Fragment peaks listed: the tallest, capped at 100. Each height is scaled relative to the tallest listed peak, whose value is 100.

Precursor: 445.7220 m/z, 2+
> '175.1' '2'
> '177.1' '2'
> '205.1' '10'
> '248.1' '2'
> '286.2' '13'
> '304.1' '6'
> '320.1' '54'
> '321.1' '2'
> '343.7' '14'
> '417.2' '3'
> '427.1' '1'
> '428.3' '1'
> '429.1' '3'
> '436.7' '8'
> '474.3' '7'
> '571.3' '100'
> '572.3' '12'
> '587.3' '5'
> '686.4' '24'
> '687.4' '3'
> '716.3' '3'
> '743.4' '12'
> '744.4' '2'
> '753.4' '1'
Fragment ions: 175.1: y1 | 304.1: y2 | 571.3: y5 | 686.4: y6 | 343.7: y6(2+) | 743.4: y7 | 205.1: b2 | 320.1: b3 | 587.3: b6 | 716.3: b7 | 177.1: a2 | 286.2: y2-H2O or y5(2+) | 436.7: precursor-H2O(2+) | 572.3: y5+i | 687.4: y6+i | 744.4: y7+i
Interpretation: FGDPGIER
Certainty: 0.99
Could also be: none in contention
Theoretical neutral mass: 889.4294 Da
Bonds covered: 5 of 7
Neutral mass: 889.429 Da

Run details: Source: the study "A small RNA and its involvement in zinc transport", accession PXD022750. The specimen is from Haloferax volcanii. Recorded for this sample: strain: H66; genotype: wild type; material: cells; extract: cytosolic fraction; medium: Hv-Ca medium with uracil; time: exponential phase (OD650 0.6-0.74). Enzyme used for proteolysis: trypsin. Fragment spectra were generated by CID and measured on LTQ Orbitrap Velos. Fragments were measured at unit resolution, so match them within 0.5 m/z.